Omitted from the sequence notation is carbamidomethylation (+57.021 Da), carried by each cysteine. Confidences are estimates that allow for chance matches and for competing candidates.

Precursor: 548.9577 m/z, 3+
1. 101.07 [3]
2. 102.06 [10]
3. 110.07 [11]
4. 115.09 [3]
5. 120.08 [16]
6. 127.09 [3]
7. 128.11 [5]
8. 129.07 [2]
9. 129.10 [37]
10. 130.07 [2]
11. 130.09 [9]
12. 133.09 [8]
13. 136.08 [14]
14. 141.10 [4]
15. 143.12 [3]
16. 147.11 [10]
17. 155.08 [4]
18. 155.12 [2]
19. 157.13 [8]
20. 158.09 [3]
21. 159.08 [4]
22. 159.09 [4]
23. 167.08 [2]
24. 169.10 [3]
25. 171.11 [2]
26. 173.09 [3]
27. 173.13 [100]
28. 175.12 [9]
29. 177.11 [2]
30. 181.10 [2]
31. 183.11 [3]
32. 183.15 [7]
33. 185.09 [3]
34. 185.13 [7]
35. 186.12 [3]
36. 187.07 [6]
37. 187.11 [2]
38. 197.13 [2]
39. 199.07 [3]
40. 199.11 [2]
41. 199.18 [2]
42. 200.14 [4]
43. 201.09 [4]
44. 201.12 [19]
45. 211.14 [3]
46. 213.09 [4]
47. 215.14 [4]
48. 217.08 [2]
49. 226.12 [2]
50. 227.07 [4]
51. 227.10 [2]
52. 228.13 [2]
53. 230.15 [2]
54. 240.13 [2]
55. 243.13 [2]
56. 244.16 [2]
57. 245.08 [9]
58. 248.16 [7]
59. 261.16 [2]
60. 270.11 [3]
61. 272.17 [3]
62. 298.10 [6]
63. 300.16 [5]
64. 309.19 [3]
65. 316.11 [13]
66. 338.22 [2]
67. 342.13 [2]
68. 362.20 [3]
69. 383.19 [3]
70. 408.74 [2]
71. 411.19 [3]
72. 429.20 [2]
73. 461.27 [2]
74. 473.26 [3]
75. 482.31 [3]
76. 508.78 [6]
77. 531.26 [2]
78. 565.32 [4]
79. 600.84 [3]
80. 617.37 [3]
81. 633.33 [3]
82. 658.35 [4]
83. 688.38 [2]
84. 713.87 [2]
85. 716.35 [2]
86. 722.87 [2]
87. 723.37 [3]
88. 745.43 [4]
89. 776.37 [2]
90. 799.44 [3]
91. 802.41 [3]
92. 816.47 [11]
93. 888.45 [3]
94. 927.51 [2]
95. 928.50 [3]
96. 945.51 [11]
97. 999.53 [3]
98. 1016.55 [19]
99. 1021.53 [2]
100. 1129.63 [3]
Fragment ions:
101.07 imm Q
102.06 imm E
129.10 y1-H2O
130.09 y1-NH3
147.11 y1
157.13 internal AL-CO
159.08 internal DA-CO
173.09 y3-NH3²⁺
173.13 a2
183.11 b2-H2O
185.13 internal AL
187.07 internal DA
201.09 internal AE
201.12 b2
215.14 internal LE-CO
217.08 internal ED-CO
227.07 internal ED-H2O
230.15 y2-H2O
243.13 internal LE
245.08 internal ED
248.16 y2
298.10 internal EDA-H2O
300.16 internal DAL
309.19 y5²⁺
316.11 internal EDA
362.20 y3
408.74 y7²⁺
429.20 internal LEDA
461.27 y4
473.26 y8²⁺
508.78 y9²⁺
565.32 y10²⁺
600.84 y11²⁺
617.37 y5
633.33 b12-H2O²⁺
658.35 y12²⁺
713.87 y13-H2O²⁺
722.87 y13²⁺
723.37 y13²⁺ 13C
745.43 y6
799.44 y7-NH3
816.47 y7
927.51 y8-H2O
945.51 y8
999.53 y9-NH3
1016.55 y9
1129.63 y10
Best hit: SLEDALAEAQRVNTK
Confidence in the match: near certain
Alternative assignments: none in contention
PTMs: none
Elemental formula: C68H117N21O26
Monoisotopic mass: 1643.8479 Da
Intensity explained: 67%
Protein match: Structural maintenance of chromosomes protein 2 (SMC2, O95347)
Position in protein: 298-312
Taxon: Homo sapiens

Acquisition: The analysed material came from Homo sapiens. Recorded for this sample: material: peripheral blood mononuclear cells; treatment: inflammatory stimulation; extract: nuclear proteins; method: Q Exactive LC-MS/MS. Protease used: trypsin. The experiment used HCD for fragmentation.